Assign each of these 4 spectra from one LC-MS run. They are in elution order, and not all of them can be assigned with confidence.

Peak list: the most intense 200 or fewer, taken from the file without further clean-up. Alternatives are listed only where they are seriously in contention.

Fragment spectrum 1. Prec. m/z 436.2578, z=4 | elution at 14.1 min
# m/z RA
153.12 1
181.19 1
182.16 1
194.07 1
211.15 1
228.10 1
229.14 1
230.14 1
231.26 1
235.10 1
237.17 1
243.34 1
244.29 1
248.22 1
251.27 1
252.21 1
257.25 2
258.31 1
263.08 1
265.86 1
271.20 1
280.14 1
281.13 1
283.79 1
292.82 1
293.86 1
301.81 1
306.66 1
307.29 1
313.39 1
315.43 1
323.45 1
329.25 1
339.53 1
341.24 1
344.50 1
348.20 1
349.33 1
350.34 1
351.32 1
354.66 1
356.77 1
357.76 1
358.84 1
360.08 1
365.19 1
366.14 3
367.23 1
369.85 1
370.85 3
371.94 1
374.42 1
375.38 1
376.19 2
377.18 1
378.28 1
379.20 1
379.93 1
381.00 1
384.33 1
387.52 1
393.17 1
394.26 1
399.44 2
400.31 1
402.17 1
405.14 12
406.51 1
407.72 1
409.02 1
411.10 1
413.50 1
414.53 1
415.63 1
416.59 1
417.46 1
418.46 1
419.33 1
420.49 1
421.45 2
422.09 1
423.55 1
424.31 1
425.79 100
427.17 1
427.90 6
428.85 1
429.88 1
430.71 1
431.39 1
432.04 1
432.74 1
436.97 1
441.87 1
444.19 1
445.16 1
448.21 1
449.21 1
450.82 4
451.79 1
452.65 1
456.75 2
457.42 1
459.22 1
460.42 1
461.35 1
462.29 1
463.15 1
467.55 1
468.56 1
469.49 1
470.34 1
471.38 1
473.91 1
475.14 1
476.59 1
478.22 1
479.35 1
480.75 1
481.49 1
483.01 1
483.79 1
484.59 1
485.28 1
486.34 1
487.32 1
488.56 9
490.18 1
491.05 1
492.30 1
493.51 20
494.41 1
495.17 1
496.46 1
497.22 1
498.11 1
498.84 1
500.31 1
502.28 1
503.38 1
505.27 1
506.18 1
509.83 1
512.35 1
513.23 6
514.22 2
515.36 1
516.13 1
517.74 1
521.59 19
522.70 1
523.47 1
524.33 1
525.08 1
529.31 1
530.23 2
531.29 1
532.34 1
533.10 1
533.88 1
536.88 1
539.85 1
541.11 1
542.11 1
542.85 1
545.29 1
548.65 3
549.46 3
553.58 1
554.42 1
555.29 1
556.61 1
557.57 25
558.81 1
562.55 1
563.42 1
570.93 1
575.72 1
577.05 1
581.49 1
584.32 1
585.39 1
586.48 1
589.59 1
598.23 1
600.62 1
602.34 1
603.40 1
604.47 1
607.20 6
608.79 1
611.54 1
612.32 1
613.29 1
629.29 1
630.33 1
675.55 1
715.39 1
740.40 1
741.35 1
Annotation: no ion series assigned
Assignment: unassigned

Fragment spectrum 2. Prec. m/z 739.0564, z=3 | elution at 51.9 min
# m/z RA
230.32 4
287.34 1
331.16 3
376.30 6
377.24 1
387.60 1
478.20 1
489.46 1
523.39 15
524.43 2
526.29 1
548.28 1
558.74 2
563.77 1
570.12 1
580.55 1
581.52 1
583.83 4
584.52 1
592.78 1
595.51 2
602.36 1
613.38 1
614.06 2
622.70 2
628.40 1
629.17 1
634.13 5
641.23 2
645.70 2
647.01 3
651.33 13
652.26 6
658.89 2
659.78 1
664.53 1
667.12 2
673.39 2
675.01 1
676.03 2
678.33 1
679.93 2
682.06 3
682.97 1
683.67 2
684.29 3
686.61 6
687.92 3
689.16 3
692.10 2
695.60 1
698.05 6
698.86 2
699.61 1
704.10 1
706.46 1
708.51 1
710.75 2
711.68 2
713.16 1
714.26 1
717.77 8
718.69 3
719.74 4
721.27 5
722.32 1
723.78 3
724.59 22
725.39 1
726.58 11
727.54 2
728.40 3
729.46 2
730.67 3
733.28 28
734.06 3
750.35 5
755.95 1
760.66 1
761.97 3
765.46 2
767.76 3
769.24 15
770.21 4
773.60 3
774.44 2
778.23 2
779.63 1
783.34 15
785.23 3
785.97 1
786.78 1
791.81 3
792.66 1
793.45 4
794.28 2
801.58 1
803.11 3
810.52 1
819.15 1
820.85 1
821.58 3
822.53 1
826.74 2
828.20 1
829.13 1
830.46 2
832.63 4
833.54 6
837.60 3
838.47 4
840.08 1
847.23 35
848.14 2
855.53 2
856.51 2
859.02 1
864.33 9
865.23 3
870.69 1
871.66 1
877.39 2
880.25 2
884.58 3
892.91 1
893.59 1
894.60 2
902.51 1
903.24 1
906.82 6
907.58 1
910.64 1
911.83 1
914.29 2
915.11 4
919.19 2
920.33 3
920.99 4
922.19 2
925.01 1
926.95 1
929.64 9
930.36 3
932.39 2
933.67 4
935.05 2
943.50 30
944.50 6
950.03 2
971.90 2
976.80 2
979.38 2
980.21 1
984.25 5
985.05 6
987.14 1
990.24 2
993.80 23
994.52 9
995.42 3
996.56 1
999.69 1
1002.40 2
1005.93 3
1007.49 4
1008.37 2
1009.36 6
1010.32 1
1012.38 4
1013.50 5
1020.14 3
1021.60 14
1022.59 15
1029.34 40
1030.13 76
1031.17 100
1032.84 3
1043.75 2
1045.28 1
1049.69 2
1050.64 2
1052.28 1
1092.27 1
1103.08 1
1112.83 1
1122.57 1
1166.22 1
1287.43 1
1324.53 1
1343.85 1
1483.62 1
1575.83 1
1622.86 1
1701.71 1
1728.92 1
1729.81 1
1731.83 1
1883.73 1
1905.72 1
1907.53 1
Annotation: no ion series assigned
Assignment: no peptide assigned

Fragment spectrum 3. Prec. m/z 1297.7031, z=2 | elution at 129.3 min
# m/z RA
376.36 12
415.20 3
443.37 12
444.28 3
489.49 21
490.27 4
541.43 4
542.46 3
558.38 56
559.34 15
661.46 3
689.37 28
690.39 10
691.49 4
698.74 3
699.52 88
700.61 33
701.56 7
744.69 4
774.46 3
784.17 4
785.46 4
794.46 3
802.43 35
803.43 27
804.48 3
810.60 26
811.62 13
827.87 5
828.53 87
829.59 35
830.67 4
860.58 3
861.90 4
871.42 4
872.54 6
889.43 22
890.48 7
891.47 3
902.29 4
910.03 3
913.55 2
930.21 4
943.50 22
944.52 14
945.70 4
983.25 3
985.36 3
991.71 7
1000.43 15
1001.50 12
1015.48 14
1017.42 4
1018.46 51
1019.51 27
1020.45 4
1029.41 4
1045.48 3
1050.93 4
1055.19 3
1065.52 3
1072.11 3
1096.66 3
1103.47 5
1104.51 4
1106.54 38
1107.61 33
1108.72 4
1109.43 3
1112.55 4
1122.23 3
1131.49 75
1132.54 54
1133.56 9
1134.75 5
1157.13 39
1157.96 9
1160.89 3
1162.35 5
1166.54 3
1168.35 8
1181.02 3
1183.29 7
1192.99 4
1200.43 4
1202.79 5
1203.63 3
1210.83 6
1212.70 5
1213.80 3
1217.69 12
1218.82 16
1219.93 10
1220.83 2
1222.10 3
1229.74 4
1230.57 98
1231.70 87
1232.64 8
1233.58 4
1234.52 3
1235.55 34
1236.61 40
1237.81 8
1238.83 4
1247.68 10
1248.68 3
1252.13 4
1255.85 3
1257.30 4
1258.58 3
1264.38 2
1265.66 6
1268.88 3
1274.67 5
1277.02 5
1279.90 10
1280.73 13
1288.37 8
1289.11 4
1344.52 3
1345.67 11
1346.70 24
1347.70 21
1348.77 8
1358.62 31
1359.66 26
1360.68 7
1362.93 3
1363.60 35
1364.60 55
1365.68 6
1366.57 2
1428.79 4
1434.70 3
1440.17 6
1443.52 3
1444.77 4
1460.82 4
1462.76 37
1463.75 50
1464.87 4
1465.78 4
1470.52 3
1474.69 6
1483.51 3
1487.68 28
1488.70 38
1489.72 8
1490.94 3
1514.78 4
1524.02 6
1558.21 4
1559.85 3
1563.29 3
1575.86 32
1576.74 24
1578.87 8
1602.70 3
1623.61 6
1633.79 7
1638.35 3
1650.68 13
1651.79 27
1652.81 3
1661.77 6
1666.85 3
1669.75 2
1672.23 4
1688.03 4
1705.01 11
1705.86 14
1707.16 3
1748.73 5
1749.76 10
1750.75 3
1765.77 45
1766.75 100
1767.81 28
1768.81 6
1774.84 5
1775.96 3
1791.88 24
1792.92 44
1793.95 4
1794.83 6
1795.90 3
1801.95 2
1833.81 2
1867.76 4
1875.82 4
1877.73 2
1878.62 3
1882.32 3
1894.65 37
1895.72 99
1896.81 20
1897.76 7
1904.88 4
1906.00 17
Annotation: no ion series assigned
Assignment: unassigned

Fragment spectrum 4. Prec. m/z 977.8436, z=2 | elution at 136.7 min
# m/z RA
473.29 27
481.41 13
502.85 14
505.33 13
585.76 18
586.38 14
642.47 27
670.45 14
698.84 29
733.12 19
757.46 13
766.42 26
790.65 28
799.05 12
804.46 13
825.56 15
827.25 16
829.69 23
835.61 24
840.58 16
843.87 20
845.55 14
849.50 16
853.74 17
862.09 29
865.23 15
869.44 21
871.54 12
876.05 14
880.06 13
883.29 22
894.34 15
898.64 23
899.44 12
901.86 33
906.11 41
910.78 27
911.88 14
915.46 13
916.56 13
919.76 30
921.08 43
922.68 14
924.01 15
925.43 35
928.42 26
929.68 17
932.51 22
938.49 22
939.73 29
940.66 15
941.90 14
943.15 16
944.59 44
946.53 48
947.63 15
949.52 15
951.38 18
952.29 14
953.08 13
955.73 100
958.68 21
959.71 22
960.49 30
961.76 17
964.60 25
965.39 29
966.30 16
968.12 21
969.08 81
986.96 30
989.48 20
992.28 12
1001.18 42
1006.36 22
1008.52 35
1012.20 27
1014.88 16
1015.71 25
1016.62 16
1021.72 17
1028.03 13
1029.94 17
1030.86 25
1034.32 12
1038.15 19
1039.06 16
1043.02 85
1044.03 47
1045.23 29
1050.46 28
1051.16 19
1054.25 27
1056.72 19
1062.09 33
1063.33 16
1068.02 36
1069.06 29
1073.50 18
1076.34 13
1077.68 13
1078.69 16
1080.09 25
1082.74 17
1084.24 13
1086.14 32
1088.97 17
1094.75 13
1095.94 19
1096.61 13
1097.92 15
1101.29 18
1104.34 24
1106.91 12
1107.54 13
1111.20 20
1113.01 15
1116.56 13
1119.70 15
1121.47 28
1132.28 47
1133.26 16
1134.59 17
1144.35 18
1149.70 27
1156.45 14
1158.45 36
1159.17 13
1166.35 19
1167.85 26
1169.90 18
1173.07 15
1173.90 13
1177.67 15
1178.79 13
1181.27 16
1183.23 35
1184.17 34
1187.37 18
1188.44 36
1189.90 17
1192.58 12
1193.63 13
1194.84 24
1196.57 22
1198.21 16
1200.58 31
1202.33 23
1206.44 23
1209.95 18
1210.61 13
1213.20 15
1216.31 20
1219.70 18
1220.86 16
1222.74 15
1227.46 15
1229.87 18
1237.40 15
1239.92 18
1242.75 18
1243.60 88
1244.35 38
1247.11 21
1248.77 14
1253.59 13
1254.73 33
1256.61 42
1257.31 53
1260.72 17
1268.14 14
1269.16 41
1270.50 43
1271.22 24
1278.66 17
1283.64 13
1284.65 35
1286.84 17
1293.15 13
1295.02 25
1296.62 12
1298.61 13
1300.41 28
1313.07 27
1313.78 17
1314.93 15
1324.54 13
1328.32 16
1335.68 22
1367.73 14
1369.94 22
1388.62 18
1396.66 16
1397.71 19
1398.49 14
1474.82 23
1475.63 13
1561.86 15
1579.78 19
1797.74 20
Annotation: no ion series assigned
Assignment: no confident match

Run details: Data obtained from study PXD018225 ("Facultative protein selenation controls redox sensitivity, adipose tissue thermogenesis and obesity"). Species sampled: Mus musculus. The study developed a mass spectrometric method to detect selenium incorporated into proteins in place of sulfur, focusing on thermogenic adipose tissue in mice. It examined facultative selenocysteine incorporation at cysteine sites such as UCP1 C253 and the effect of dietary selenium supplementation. Proteins were digested with trypsin. Measured on LTQ Orbitrap Velos (CID). The fragment scans are low resolution (about ±0.5 m/z).